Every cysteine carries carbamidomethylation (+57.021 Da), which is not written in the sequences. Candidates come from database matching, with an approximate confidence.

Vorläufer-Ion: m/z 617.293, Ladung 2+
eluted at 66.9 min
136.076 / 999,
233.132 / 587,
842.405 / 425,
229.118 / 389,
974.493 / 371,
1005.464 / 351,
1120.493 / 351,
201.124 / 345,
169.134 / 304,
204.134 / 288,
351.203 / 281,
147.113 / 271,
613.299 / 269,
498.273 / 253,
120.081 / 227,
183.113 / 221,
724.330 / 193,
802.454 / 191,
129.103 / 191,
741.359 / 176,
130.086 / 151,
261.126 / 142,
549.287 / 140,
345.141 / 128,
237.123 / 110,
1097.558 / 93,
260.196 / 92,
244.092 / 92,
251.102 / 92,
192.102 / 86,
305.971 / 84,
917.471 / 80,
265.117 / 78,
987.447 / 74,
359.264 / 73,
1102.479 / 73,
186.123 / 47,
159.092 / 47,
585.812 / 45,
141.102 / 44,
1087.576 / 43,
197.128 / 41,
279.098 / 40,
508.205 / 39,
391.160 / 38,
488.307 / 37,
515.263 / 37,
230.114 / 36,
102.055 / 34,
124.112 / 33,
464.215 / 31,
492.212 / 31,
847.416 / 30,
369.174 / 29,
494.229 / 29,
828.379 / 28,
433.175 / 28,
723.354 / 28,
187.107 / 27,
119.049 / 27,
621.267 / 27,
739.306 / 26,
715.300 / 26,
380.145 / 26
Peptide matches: {"IDYTQDFFGK": "firm"}
PTMs: none | Molecular formula: C58H80N12O18 | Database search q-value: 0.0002 | Source protein: Asparagine--tRNA ligase (asnC, Q185B5) | Location: 194-203 | Organism: Clostridioides difficile | Precursor neutral mass: 1232.571 Da | Order taken from the database: none
Annotated peaks:
- 120.081: immonium F
- 129.103: y1-18
- 130.086: y1-17
- 136.076: immonium Y
- 147.113: y1
- 186.123: y2-18
- 187.107: y2-17
- 201.124: a2
- 204.134: y2
- 229.118: b2
- 230.114: internal-TQ
- 237.123: internal-YT-28
- 244.092: internal-QD
- 251.102: internal-DY-28
- 265.117: internal-YT
- 279.098: internal-DY
- 345.141: internal-TQD
- 351.203: y3
- 380.145: internal-DYT
- 391.160: internal-QDF
- 492.212: internal-TQDF
- 494.229: y8-18^2+
- 498.273: y4
- 508.205: internal-DYTQ
- 613.299: y5
- 724.330: y6-17
- 741.359: y6
- 842.405: y7
- 1005.464: y8
- 1102.479: y9-18
- 1120.493: y9

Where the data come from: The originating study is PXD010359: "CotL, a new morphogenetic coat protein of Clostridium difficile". The sample under study is from Clostridioides difficile 630. The sample: strain: 630; material: spores; extract: total spore proteins, urea 8 M. Peptides were generated by digestion with trypsin. Instrument: Q Exactive HF (fragmentation by HCD).